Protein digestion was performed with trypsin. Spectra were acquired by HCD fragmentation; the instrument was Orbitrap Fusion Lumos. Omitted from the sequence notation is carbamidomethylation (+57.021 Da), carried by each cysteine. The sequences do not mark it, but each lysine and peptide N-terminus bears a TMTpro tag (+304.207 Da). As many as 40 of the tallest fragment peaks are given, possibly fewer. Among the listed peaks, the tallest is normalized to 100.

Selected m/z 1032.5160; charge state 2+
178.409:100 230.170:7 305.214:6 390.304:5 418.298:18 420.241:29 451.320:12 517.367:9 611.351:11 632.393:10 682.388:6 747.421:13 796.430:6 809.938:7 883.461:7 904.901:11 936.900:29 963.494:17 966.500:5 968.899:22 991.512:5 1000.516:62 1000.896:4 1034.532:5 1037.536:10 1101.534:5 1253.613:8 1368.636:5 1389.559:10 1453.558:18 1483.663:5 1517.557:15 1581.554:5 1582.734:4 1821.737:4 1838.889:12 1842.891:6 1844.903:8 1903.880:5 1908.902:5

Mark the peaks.
451.320 (y1 +K), 611.351 (y2 +C), 682.388 (y3 +A), 796.430 (y4 +N), 883.461 (y5 +S), 1101.534 (y7 +AM[+15.9949]), 418.298 (b1 +L), 517.367 (b2 +V), 632.393 (b3 +D), 747.421 (b4 +D), 963.494 (b6 +TD), 1034.532 (b7 +A), 966.500 (y6-CH4SO), 1037.536 (y7-CH4SO), 1253.613 (y9-CH4SO), 1368.636 (y10-CH4SO), 1483.663 (y11-CH4SO), 1582.734 (y12-CH4SO), 390.304 (a1), 1000.516 (parent-CH4SO++), 305.214 (cleaved tag)

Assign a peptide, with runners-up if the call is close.
LVDDTDAM[+15.9949]SNACK (confidence 0.99)

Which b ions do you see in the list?
b1, b2, b3, b4, b6 and b7.

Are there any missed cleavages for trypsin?
There are none.

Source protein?
Leptin receptor overlapping transcript-like 1 (LEPROTL1, O95214), residues 55 to 67.

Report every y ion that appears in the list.
y1, y2, y3, y4, y5 and y7.